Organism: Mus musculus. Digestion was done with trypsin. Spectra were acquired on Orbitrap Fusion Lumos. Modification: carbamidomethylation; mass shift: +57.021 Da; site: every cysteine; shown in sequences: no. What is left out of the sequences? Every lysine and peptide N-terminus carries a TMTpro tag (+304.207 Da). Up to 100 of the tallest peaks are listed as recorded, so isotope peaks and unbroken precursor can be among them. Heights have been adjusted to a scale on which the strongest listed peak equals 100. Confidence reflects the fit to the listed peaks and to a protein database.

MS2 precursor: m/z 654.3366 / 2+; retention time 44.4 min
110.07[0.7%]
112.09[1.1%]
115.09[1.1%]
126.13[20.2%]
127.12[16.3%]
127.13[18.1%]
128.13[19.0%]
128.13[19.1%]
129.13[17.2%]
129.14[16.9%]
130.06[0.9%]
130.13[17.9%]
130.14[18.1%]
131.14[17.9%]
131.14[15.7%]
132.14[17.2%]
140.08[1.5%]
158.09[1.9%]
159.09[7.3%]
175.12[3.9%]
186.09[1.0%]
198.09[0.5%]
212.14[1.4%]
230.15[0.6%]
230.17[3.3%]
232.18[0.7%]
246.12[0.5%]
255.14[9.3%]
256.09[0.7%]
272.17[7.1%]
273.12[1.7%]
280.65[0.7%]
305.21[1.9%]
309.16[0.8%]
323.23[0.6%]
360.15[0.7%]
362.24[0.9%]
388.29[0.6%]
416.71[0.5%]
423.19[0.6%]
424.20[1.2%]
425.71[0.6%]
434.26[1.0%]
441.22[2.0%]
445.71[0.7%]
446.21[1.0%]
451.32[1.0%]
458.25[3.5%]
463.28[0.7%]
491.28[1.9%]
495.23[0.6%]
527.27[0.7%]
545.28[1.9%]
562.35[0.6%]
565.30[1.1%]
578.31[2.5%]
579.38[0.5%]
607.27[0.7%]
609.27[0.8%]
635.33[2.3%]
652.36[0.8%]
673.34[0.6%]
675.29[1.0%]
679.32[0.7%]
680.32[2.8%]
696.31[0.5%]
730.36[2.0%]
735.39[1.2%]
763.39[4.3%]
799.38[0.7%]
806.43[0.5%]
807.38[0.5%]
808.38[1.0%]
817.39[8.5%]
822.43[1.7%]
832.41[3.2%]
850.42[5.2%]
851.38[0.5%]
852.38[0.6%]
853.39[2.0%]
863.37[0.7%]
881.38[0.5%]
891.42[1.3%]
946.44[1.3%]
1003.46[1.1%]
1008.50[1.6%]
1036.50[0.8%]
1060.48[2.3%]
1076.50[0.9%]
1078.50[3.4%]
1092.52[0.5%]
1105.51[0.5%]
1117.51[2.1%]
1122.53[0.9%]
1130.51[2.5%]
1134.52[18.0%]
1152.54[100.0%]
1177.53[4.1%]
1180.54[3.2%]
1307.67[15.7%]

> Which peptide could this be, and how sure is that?
GESGQSWPR
P(correct): 99%

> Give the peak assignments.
[(175.12, "y1"), (272.17, "y2"), (458.25, "y3"), (545.28, "y4"), (673.34, "y5"), (730.36, "y6"), (817.39, "y7"), (946.44, "y8"), (362.24, "b1"), (491.28, "b2"), (578.31, "b3"), (635.33, "b4"), (763.39, "b5"), (850.42, "b6"), (1036.50, "b7"), (158.09, "y1-17"), (255.14, "y2-17"), (441.22, "y3-17"), (527.27, "y4-18"), (799.38, "y7-18"), (832.41, "b6-18"), (463.28, "a2"), (735.39, "a5"), (822.43, "a6"), (1008.50, "a7"), (1307.67, "parent"), (273.12, "int(SGQ)"), (360.15, "int(SGQS)"), (112.09, "imm(R-17)"), (159.09, "imm(W)"), (305.21, "whole tag"), (126.13, "tag reporter"), (127.12, "tag reporter"), (127.13, "tag reporter"), (128.13, "tag reporter"), (128.13, "tag reporter"), (129.13, "tag reporter"), (129.14, "tag reporter"), (130.13, "tag reporter"), (130.14, "tag reporter"), (131.14, "tag reporter"), (131.14, "tag reporter"), (132.14, "tag reporter")]

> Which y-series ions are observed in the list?
y1, y2, y3, y4, y5, y6, y7 and y8.

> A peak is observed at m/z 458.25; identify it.
For m/z 458.25, the assignment is y3: the last 3 residues (WPR), charge 1+.

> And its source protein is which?
Prostaglandin E synthase 3 (Ptges3, Q9R0Q7), residues 80 to 88.

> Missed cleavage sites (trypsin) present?
No site was missed.